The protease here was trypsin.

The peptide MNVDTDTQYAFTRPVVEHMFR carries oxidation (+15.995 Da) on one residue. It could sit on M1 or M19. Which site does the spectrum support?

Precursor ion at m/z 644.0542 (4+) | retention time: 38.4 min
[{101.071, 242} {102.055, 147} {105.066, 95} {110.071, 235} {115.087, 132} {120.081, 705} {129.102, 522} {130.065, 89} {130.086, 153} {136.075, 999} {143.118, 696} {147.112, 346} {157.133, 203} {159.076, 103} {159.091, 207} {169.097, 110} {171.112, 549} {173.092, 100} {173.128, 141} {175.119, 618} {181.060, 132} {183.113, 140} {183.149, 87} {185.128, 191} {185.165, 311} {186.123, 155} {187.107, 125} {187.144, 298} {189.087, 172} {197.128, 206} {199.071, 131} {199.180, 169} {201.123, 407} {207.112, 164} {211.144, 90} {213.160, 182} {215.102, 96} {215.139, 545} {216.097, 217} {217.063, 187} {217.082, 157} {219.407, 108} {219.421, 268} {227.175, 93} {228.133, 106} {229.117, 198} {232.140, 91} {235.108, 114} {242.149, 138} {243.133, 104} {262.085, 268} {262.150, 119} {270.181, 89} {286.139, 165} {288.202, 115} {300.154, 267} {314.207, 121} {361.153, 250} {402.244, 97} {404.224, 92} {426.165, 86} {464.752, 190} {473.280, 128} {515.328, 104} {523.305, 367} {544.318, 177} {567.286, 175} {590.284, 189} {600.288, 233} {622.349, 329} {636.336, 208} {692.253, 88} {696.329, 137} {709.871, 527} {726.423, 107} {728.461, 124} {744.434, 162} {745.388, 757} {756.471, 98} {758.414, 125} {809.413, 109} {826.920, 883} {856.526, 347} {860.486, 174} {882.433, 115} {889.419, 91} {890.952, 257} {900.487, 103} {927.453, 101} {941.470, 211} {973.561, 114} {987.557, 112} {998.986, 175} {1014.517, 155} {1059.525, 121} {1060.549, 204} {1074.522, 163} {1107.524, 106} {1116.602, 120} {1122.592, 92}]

Position of the modification: M1. Written out: M[Oxidation]NVDTDTQYAFTRPVVEHMFR. Agreement with y11 2+ at 709.871, y12 2+ at 745.388 and y13 2+ at 826.920 is found for M1 but not for M19.

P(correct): 0.99
Ions assigned: 101.071 = immonium Q, 102.055 = immonium E, 110.071 = immonium H, 120.081 = immonium F, 136.075 = immonium Y, 175.119 = y1, 262.085 = b2, 361.153 = b3, 590.284 = y4, 636.336 = y10 2+, 692.253 = b6, 709.871 = y11 2+, 745.388 = y12 2+, 826.920 = y13 2+, 882.433 = y14-NH3 2+, 890.952 = y14 2+, 941.470 = y15 2+, 998.986 = y16 2+, 1014.517 = y8